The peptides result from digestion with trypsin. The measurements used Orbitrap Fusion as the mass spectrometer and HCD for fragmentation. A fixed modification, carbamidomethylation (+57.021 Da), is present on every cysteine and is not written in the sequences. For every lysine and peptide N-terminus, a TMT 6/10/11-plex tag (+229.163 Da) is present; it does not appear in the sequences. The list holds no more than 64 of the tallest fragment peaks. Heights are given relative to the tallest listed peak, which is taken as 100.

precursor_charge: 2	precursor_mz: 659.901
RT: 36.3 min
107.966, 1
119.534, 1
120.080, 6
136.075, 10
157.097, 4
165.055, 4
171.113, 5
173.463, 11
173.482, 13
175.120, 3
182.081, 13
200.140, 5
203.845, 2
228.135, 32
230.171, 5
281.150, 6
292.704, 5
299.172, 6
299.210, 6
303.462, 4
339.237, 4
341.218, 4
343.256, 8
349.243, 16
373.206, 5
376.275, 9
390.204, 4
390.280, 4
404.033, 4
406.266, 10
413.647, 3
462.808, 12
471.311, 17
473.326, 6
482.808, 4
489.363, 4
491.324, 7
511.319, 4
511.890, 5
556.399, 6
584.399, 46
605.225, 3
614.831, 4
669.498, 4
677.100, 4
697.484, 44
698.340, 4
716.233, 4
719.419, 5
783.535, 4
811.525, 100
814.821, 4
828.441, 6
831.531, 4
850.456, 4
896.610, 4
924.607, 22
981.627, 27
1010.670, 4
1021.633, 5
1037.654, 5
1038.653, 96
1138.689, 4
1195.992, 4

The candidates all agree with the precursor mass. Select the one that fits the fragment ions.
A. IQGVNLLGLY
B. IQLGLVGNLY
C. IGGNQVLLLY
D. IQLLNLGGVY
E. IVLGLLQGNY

Answer: D (IQLLNLGGVY). b and y ions matched to peaks: 3 for A, 4 for B, 2 for C, 10 for D and 2 for E.

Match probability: 0.99
Peak identities: 811.525 b5, 1038.653 b8, 584.399 b3, 697.484 b4, 228.135 internal LN, 981.627 b7, 924.607 b6, 471.311 b2, 182.081 y1, 136.075 immonium Y, 343.256 b1, 556.399 a3, 281.150 y2, 1021.633 b8-NH3, 230.171 cleaved tag, 200.140 internal LN-CO, 171.113 internal LG, 783.535 a5, 896.610 a6, 341.218 internal LLN, 157.097 internal GV